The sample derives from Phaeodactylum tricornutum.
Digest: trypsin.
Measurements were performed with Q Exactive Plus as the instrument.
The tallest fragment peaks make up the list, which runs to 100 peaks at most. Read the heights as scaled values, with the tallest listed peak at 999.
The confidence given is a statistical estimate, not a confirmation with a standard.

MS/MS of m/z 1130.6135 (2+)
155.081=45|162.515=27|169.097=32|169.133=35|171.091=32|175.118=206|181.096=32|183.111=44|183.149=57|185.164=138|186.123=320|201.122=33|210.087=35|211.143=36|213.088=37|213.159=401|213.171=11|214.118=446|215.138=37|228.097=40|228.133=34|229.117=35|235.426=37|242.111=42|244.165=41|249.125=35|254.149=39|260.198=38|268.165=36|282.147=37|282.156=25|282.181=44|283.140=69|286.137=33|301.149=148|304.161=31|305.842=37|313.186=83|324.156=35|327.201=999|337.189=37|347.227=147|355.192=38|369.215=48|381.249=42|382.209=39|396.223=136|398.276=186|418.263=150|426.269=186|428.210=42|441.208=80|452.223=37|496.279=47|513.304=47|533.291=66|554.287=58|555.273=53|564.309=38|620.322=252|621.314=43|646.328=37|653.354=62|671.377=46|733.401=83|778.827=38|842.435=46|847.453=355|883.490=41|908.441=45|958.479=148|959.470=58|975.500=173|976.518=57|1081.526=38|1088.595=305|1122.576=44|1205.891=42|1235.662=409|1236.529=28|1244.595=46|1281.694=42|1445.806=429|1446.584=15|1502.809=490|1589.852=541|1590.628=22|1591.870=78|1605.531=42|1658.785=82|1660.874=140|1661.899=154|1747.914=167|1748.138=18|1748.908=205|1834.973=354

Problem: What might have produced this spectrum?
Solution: IVNVSSASGPIFLQNLSDASLK
Match probability: 99%

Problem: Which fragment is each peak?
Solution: 155.08: int GP; 183.11: int LS-H2O; 183.15: int PI-CO; 185.16: a2; 186.12: int VN-CO; 201.12: int LS; 211.14: int PI; 213.16: b2; 214.12: int VN; 228.13: int NL; 242.11: int SGP; 260.20: y2; 268.17: int GPI; 283.14: int NVS-H2O; 301.15: int NVS; 313.19: int VNV; 327.20: b3; 347.23: y3; 398.28: a4; 418.26: y4; 426.27: b4; 496.28: b5-NH3; 513.30: b5; 533.29: y5; 620.32: y6; 653.35: b7-H2O; 671.38: b7; 733.40: y7; 847.45: y8; 958.48: y9-NH3; 975.50: y9; 1088.60: y10; 1235.66: y11; 1445.81: y13; 1502.81: y14; 1589.85: y15; 1660.87: y16; 1747.91: y17; 1748.91: y17 iso1; 1834.97: y18

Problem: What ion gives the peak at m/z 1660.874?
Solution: The signal at m/z 1660.874 corresponds to y16, namely the last 16 residues (ASGPIFLQNLSDASLK), charge 1+.